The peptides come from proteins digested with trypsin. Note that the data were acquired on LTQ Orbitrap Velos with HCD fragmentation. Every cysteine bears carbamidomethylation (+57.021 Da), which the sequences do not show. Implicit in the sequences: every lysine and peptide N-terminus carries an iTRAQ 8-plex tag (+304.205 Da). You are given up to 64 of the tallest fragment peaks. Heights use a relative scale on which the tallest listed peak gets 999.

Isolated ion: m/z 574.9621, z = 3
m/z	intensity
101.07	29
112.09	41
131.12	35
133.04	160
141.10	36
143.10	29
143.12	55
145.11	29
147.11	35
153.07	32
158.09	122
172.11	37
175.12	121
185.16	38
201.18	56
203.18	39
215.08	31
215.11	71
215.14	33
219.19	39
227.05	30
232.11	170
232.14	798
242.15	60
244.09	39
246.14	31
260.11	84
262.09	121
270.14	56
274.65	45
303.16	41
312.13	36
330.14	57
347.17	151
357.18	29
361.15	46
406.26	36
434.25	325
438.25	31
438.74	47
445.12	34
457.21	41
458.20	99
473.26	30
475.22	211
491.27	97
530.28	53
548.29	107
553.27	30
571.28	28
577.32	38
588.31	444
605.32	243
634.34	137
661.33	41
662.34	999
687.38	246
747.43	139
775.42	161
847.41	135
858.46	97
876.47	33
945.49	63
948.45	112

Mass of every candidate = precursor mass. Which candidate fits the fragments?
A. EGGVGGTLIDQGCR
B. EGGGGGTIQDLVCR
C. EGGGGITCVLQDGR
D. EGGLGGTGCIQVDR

Option C. Match counts for b and y ions: 5 for A, 7 for B, 15 for C and 9 for D.

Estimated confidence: 0.99
Fragment matches: 101.07 [imm(Q)]; 112.09 [imm(R-NH3)]; 133.04 [imm(C(cam))]; 158.09 [y1-NH3]; 175.12 [y1]; 215.11 [y2-NH3]; 215.14 [IT internal]; 232.11 [CV-CO internal]; 232.14 [y2]; 242.15 [LQ internal]; 244.09 [QD internal]; 260.11 [CV internal]; 262.09 [TC internal]; 330.14 [y3-NH3]; 347.17 [y3]; 357.18 [LQD internal]; 361.15 [TCV internal]; 406.26 [a1]; 434.25 [b1]; 457.21 [y4-H2O]; 458.20 [y4-NH3]; 473.26 [b2-H2O]; 475.22 [y4]; 491.27 [b2]; 530.28 [b3-H2O]; 548.29 [b3]; 571.28 [y5-NH3]; 577.32 [a4]; 588.31 [y5]; 605.32 [b4]; 634.34 [a5]; 662.34 [b5]; 687.38 [y6]; 747.43 [a6]; 775.42 [b6]; 847.41 [y7]; 858.46 [b7-H2O]; 876.47 [b7]; 948.45 [y8]